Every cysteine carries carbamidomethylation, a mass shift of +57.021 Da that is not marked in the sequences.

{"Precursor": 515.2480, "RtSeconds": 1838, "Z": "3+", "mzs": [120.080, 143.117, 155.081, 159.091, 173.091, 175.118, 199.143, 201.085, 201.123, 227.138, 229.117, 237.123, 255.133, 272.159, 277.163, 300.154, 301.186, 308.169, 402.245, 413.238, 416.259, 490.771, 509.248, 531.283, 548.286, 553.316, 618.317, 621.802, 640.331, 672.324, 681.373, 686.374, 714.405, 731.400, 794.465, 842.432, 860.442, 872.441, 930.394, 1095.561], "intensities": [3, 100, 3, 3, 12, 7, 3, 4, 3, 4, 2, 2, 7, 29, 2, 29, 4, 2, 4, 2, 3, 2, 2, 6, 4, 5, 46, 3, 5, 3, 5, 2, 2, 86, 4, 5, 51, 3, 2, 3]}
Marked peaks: y1 +R at 175.118, y3 +QI at 416.259, y4 +H at 553.316, y4++ at 277.163, y5 +Q at 681.373, y6 +I at 794.465, y7++ +W at 490.771, y8 +D at 1095.561, y8++ at 548.286, y9++ +M[Oxidation] at 621.802, y10++ +T at 672.324, b2 +AE at 201.085, y10-CH4SO++ at 640.331, a2 at 173.091, imm(W) at 159.091
Shortlist:
1. AETM[Oxidation]DWIQHQIR, probability 90%
Formula: C66H102N20O21S | Monoisotopic mass: 1542.7249 Da | Explained intensity: 14% | Bonds covered: 9 of 11 | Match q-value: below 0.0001 | Protein: Not3 domain-containing protein (ntl-3, G5EFX8) | Taxon: Caenorhabditis elegans | Residues whose order the peaks leave open: A1-E2, Q10-I11

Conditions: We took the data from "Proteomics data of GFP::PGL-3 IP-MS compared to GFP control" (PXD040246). The biological material was derived from Caenorhabditis elegans. Conditions of this sample: material: embryos; treatment: heat stress (26 °C); extract: GFP-Trap immunoprecipitation. Digestion: trypsin. For these measurements the instrument was Orbitrap Exploris 480 and fragmentation was done by HCD.